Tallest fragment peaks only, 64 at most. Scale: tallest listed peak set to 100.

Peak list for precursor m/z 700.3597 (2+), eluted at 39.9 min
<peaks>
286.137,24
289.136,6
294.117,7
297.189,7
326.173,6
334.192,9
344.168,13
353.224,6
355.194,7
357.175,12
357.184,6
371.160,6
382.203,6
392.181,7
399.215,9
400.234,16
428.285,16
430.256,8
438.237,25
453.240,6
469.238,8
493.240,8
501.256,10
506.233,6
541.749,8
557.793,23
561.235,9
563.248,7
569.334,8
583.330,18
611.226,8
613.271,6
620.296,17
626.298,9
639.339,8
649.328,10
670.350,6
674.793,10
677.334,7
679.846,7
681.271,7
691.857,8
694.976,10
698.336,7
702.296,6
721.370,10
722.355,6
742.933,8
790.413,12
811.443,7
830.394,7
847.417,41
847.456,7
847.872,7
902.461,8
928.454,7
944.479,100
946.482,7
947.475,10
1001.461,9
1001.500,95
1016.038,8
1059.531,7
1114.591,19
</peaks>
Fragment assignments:
* 944.479 = y8
* 1001.500 = y9
* 847.417 = y7
* 438.237 = b5-18
* 286.137 = b3
* 557.793 = y10^2
* 1114.591 = y10
* 620.296 = y4
* 790.413 = y6
* 649.328 = b8-18
* 501.256 = y9^2
* 691.857 = precursor-17^2
* 830.394 = y7-17
* 289.136 = y2-17
Hits: {"EGVIGPGGIQWMR": 0.99}
Calculated mass: 1398.7078 Da | Precursor error: -2.1 ppm | Share of listed intensity explained: 49% | Cleavages seen: 6 of 12 | Protein match: Pirin-like protein CC_0481 (CC_0481, P58112) | Position in protein: 84-96 | Species: Caulobacter vibrioides | Measured neutral mass: 1398.705 Da

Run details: Derived from Caulobacter vibrioides NA1000. The sample: strain: NA1000; material: whole cells. Digested with trypsin. Measured on timsTOF Pro.